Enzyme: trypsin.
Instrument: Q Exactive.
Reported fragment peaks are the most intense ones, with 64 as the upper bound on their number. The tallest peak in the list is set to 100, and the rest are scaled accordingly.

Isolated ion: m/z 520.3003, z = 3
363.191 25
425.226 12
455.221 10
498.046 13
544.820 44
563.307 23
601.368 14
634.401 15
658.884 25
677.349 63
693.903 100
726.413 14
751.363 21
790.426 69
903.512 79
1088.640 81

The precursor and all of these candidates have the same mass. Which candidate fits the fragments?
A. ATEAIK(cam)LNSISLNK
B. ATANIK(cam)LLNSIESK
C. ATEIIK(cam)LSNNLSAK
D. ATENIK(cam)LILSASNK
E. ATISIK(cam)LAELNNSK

B, peptide ATANIK(cam)LLNSIESK. Matched b and y fragment ions: 1 for A, 9 for B, 1 for C, 1 for D and 1 for E.

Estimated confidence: 90%
Assignments:
- 363.19: y_3
- 544.82: y_9(2+)
- 563.31: y_5
- 601.37: y_10(2+)
- 677.35: y_6
- 693.90: y_12(2+)
- 790.43: y_7
- 903.51: y_8
- 1088.64: y_9